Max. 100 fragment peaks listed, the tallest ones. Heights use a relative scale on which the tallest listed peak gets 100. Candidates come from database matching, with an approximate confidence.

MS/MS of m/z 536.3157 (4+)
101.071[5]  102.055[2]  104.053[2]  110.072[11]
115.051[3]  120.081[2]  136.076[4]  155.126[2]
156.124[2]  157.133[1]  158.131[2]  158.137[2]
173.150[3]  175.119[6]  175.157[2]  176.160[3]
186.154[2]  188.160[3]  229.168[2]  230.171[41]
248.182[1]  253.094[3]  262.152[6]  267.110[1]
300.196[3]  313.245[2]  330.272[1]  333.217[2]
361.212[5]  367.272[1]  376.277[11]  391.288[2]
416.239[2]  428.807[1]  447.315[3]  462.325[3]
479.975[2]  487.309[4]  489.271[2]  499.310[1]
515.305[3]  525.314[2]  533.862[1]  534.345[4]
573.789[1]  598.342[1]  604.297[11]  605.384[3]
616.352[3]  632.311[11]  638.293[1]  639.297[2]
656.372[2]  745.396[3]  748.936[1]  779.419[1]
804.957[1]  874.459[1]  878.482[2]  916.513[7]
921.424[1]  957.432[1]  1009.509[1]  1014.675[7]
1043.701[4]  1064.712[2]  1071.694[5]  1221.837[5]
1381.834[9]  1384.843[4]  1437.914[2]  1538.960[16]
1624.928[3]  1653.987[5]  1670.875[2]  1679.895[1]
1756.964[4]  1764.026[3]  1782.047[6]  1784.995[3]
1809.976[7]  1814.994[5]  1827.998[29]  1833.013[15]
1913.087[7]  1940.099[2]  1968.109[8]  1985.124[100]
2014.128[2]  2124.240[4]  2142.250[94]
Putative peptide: [TMT6plex]-MQDTSEMK[TMT6plex]K[TMT6plex]K[TMT6plex] - 0.90
Modified residues: a TMT 6/10/11-plex tag on the N-terminus, a TMT 6/10/11-plex tag on K8, a TMT 6/10/11-plex tag on K9 and a TMT 6/10/11-plex tag on K10; Formula: C81[13C]16H168N18[15N]4O26S2; Calculated mass: 2141.2360 Da; Error: -1.1 ppm; Explained intensity: 38%; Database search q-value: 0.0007; Taxon: Homo sapiens; Precursor neutral mass: 2141.234 Da; Residues whose order the peaks leave open: S5-E6, M7-K8
Assigned peaks: imm Q = 101.071; imm E = 102.055; imm M = 104.053; intact tag = 230.171; a1+ = 333.217; b1+ = 361.212; y2++ = 367.272; y1+ = 376.277; y6+++ = 479.975; b2+ = 489.271; b3+ = 604.297; b6+ = 921.424; y4+ = 1221.837; y6+ = 1437.914; y7+ = 1538.960; y8+ = 1653.987; y9-H2O+ = 1764.026; y9+ = 1782.047; precursor+ = 2142.250

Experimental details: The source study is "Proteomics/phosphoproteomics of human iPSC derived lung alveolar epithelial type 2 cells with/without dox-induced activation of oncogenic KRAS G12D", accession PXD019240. The biological source of the sample is Homo sapiens. Experimental condition: strain: iPSC line with NKX2-1 GFP and SFTPC tdTomato reporters; material: iPSC-derived alveolar epithelial type 2 cells; genotype: doxycycline-inducible KRAS G12D in AAVS1; extract: whole proteome; tmt mix: doxycycline vs vehicle. The digesting enzyme was trypsin. The spectra were recorded on Q Exactive HF-X. Note that fragments of known charge are reported as if singly charged.